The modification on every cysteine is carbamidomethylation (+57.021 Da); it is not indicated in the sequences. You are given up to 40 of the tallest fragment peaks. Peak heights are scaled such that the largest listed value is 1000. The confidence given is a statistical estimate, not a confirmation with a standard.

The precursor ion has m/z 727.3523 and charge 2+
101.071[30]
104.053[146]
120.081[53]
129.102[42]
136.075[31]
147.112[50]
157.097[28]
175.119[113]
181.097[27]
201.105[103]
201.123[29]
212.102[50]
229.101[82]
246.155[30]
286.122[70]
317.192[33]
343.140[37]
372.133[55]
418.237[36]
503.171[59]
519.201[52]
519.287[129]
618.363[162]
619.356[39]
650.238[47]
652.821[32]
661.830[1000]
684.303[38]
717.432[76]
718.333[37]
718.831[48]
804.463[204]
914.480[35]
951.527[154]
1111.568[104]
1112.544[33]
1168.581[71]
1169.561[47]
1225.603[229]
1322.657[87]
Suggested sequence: MPGGCFSVVTTAAR
Match probability: 0.99
Competing matches: n/a
PTMs: only the fixed ones
Formula: C61H100N18O19S2
Calculated monoisotopic mass: 1452.6854 Da
Error: +3.2 ppm
Explained intensity: 89%
Bond coverage: 13 of 13
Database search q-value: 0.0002
Source protein: Tomm-40 (WBGene00114739, A0A8R1YIK4)
Residues: 179-192
Observed mass: 1452.690 Da
Residues whose order the peaks leave open: none
Peaks accounted for:
- 175.119: y1
- 246.155: y2
- 317.192: y3
- 418.237: y4
- 519.287: y5
- 618.363: y6
- 717.432: y7
- 804.463: y8
- 951.527: y9
- 1111.568: y10
- 1168.581: y11
- 1225.603: y12
- 1322.657: y13
- 661.830: y13++
- 229.101: b2
- 286.122: b3
- 343.140: b4
- 503.171: b5
- 650.238: b6
- 652.821: y13-H2O++
- 201.105: a2
- 718.333: parent-H2O++
- 718.831: parent-NH3++
- 201.123: internal VT
- 212.102: internal PGG
- 372.133: internal PGGC
- 519.201: internal PGGCF
- 104.053: imm(M)
- 120.081: imm(F)

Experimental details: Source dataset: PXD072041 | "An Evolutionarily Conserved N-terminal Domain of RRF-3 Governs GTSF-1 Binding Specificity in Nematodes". The study covers Caenorhabditis briggsae and Pristionchus pacificus. Recorded for this sample: material: whole animals (gravid adults); genotype: wild type; treatment: IgG control (rabbit IgG); time: adult; extract: immunoprecipitation. Enzymatic digestion was performed using trypsin. Note that the data were acquired on Q Exactive Plus with HCD fragmentation.